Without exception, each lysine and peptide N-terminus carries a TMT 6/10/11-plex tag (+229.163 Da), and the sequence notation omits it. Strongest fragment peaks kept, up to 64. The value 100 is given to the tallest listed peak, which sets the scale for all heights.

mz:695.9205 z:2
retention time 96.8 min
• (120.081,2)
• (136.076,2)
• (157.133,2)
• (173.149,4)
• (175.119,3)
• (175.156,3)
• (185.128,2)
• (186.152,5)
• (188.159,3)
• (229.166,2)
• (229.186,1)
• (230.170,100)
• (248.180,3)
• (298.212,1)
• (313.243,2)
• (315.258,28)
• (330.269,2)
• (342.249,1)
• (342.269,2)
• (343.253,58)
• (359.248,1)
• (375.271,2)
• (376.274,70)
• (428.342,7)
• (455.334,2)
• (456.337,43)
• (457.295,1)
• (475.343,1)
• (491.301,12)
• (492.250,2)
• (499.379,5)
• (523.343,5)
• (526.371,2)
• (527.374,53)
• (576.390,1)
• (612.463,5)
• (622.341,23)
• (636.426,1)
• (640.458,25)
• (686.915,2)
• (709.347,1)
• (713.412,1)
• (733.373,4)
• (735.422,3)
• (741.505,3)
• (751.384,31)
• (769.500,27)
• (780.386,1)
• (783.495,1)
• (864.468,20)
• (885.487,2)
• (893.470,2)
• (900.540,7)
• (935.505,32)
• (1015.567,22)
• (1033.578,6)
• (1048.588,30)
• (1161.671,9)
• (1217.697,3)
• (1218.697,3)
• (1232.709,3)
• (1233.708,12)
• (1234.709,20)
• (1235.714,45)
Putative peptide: LLAIEMDK
Est. probability: 99%
PTMs: only the fixed ones
Elemental formula: C57[13C]8H113N11[15N]2O17S
Mass error: -3.1 ppm
Explained intensity: 79%
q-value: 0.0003
Measured neutral mass: 1389.826 Da
Explained peaks:
whole tag: 230.170
y1: 376.274
b1: 343.253
b3: 527.374
b2: 456.337
y6: 935.505
y4: 751.384
y7: 1048.588
a1: 315.258
b5: 769.500
b4: 640.458
y3: 622.341
b7: 1015.567
y5: 864.468
y2: 491.301
b6: 900.540
a2: 428.342
a3: 499.379
a4: 612.463
y4-H2O: 733.373
a5: 741.505
precursor-H2O 2+: 686.915
internal LA: 185.128
internal LA-CO: 157.133
y1-NH3: 359.248
internal LAI: 298.212

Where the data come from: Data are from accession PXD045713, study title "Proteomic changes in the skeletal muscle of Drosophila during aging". Sample source (organism): Drosophila melanogaster. Sample conditions: run type: fraction series; strain: w1118; material: thorax (skeletal muscle), male; mixed conditions: age 1 week and 8 weeks; fraction: 4. The digest was prepared with trypsin. The measurements used Orbitrap Fusion as the mass spectrometer and HCD for fragmentation.